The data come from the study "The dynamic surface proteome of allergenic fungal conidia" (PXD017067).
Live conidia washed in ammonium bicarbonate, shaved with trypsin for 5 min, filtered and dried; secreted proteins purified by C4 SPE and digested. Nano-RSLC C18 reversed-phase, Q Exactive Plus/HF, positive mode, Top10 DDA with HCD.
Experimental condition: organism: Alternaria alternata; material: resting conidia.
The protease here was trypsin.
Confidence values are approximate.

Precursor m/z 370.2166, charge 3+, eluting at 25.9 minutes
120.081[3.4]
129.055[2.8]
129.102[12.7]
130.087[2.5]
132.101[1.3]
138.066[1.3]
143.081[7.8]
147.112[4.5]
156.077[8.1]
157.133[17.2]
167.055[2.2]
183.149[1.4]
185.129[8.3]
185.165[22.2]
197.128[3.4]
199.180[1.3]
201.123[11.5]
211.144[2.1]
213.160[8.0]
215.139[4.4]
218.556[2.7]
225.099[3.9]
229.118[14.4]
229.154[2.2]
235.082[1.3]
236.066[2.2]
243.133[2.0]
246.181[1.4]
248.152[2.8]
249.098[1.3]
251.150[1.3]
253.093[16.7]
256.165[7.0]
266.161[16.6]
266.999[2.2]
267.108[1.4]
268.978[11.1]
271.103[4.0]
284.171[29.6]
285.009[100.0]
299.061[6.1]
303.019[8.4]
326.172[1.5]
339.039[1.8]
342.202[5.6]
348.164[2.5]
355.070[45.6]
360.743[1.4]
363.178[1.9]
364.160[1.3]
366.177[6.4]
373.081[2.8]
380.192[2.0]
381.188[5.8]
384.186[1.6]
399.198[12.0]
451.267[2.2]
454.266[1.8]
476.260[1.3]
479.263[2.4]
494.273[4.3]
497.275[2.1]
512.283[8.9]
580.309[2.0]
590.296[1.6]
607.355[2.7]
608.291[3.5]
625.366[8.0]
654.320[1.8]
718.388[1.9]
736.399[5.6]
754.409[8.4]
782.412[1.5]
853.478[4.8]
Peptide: AAIVEIIDHK [99%]
Molecular formula: C50H85N13O15
Monoisotopic mass: 1107.6288 Da
Matched intensity: 30%
Measured neutral mass: 1107.628 Da
Termini: one end was not made by the enzyme
Stretches of unproven order: none
Peak annotations: y1-H2O (129.102) | y1-NH3 (130.087) | b2 (143.081) | y1 (147.112) | b3 (256.165) | y2-H2O (266.161) | y2 (284.171) | IVE internal (342.202) | IDH internal (366.177) | y3-H2O (381.188) | y3 (399.198) | IIDH internal (479.263) | y4-H2O (494.273) | y4 (512.283) | y5-H2O (607.355) | y5 (625.366) | y6-H2O (736.399) | y6 (754.409) | y7 (853.478)